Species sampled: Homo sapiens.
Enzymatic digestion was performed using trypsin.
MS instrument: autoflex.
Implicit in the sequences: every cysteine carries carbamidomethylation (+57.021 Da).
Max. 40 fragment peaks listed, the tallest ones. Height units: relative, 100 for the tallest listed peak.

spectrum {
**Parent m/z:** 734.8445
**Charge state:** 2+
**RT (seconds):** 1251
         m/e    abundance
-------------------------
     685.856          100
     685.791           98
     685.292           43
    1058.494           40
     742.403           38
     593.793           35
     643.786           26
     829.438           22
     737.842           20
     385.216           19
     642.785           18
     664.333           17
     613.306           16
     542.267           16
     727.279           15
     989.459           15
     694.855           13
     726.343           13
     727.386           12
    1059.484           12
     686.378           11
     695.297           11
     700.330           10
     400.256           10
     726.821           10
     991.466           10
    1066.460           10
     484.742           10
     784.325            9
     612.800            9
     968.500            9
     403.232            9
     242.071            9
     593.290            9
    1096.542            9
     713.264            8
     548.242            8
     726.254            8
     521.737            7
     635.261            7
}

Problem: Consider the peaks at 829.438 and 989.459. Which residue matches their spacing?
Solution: Gap: 160.021 | Match: cysteine (C) with carbamidomethylation | Residue mass: 160.031

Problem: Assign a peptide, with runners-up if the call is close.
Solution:
* ALKS[Phospho]CSPELQQK (95%)

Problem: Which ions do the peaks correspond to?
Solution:
mz,ion
685.856,prec-H3PO4++
1058.494,y9-H3PO4
742.403,y6
593.793,y10-H3PO4++
829.438,y7
385.216,y3-H2O
642.785,y10++
542.267,b5-H3PO4
727.279,b6
989.459,y8
726.343,prec-NH3++
1066.460,b9
484.742,b9-H3PO4++
612.800,b11-H3PO4++
968.500,b9-H3PO4
403.232,y3
1096.542,b10-H3PO4

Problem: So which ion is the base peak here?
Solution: mz=685.856; ion=prec-H3PO4++; description=the whole peptide after loss of phosphoric acid

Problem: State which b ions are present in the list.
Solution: b6 and b9.

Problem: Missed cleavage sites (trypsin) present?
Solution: No cut occurred after K3, so the count is 1.